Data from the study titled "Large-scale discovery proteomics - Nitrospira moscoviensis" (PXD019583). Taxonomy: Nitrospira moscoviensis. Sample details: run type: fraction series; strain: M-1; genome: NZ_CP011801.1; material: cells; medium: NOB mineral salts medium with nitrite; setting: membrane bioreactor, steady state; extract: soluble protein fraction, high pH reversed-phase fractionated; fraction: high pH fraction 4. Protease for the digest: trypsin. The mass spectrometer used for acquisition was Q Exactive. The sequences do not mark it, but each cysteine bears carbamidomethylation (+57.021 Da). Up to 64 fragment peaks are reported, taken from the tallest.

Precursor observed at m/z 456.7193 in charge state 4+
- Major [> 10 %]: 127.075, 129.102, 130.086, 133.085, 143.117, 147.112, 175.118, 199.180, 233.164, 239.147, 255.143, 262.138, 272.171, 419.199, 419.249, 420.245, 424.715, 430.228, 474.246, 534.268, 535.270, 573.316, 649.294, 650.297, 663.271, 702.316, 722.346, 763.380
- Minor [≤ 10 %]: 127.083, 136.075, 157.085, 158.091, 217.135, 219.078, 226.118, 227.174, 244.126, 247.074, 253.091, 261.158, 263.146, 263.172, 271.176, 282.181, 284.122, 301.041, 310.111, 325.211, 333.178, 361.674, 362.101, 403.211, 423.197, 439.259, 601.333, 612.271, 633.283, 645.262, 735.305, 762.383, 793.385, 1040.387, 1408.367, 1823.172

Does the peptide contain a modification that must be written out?
No, there is none to report.

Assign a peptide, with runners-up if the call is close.
LLKDMMEDFRDPADK
Reliability: almost certain, 99%

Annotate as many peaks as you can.
y(1)-H2O at 129.102; y(1)-NH3 at 130.086; y(1) at 147.112; a(2) at 199.180; b(2) at 227.174; y(2)-H2O at 244.126; y(2) at 262.138; y(3) at 333.178; y(7) 2+ at 424.715; y(4) at 430.228; b(5) at 601.333; y(10) 2+ at 612.271; y(12) 2+ at 735.305
Probably co-isolated: DHGLLDAAVAMPR (3+, m/z 455.90): y(1) at 175.118; b(2) at 253.091; y(2) at 272.171; b(3) at 310.111; y(3) at 403.211; b(4) at 423.197; y(4) at 474.246; y(5) at 573.316; b(7) at 722.346; b(8) at 793.385